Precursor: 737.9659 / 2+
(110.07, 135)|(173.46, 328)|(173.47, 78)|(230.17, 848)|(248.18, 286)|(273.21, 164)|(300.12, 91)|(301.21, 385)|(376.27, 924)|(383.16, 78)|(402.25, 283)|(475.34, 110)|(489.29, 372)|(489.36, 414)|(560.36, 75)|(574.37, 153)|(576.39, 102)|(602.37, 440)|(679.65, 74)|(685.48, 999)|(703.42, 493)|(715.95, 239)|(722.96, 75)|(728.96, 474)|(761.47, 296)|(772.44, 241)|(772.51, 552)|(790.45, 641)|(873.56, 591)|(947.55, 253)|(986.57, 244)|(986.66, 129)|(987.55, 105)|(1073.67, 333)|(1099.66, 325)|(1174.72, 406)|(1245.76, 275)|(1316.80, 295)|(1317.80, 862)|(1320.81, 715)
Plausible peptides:
1) (+229.16)-ATSLTSPVLK(+229.16) (prob. 99%)
Monoisotopic mass: 1473.9172 Da
Precursor mass error: +0.0 ppm
Matched intensity: 67%
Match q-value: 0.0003
Protein's organism: Chaetomium thermophilum
Observed mass: 1473.917 Da
Order taken from the database: P7-V8
Assignments: intact tag at 230.17; a1 at 273.21; b1 at 301.21; y1 at 376.27; b2 at 402.25; b3 at 489.29; y2 at 489.36; a4 at 574.37; b4 at 602.37; y4 at 685.48; b5 at 703.42; parent-H2O++ at 728.96; b6-H2O at 772.44; y5 at 772.51; b6 at 790.45; y6 at 873.56; b8 at 986.57; y8 at 1073.67; b9 at 1099.66; y9 at 1174.72

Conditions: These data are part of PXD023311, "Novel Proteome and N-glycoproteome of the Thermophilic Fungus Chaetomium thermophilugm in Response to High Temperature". Derived from Thermochaetoides thermophila. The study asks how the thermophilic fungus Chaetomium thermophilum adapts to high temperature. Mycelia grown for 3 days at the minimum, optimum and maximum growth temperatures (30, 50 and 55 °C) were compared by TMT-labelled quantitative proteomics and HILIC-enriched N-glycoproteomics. Recorded for this sample: strain: CGMCC 3.17990; material: mycelium; medium: CCM medium; time: 3 days growth; temperature: 30, 50 and 55 °C mixed in one TMT set; fraction: 4. Digestion of the proteins employed trypsin. Mass spectrometer: Q Exactive Plus. Fragmentation method: HCD.